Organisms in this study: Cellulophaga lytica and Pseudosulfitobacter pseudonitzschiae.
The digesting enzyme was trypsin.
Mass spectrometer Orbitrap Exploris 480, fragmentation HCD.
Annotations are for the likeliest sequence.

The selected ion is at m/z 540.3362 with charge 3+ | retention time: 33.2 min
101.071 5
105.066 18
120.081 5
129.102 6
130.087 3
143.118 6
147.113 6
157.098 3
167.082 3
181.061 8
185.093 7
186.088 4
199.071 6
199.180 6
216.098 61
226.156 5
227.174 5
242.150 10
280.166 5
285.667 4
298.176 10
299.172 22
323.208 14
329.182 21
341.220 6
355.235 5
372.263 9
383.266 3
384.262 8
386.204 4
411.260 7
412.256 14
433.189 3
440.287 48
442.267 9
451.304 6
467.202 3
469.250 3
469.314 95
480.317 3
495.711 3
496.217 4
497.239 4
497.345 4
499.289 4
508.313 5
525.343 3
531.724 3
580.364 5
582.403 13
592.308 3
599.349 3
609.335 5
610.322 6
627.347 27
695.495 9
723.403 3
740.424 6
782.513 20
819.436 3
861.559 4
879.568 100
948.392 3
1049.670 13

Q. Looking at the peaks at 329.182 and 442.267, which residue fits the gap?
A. The spacing comes out at 113.085. That corresponds to leucine or isoleucine (L/I), residue mass 113.084.

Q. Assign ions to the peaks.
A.
- 101.071: Imm-Q
- 129.102: y1-H2O
- 130.087: y1-NH3
- 147.113: y1
- 157.098: internal-PS-CO
- 167.082: internal-PS-H2O
- 185.093: internal-PS
- 186.088: internal-QG
- 199.071: b2-NH3
- 199.180: internal-IL-CO
- 216.098: b2
- 226.156: internal-PK
- 227.174: internal-IL
- 242.150: internal-QI
- 280.166: internal-IPS-H2O
- 298.176: internal-IPS
- 299.172: internal-LQG
- 323.208: internal-PPK
- 329.182: b3
- 355.235: y3-NH3
- 372.263: y3
- 411.260: internal-IPSL
- 412.256: internal-ILQG
- 440.287: y8²⁺
- 442.267: b4
- 451.304: y4-H2O
- 469.314: y4
- 508.313: internal-PSLLP
- 525.343: y10²⁺
- 580.364: y11-H2O²⁺
- 582.403: y5
- 599.349: a6
- 609.335: b6-H2O
- 610.322: b6-NH3
- 627.347: b6
- 723.403: b7-NH3
- 740.424: b7
- 782.513: y7
- 861.559: y8-H2O
- 879.568: y8
- 1049.670: y10

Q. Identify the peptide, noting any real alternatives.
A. {"SQILQGIPSLLPPKK": "99%"}

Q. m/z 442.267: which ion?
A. The peak at m/z 442.267 is b4: the first 4 residues (SQIL), charge 1+.

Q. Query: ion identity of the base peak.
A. For m/z 879.568, the assignment is y8: the last 8 residues (PSLLPPKK), charge 1+.

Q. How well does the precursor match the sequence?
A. Error +3.1 ppm vs. calculated m/z 540.3345.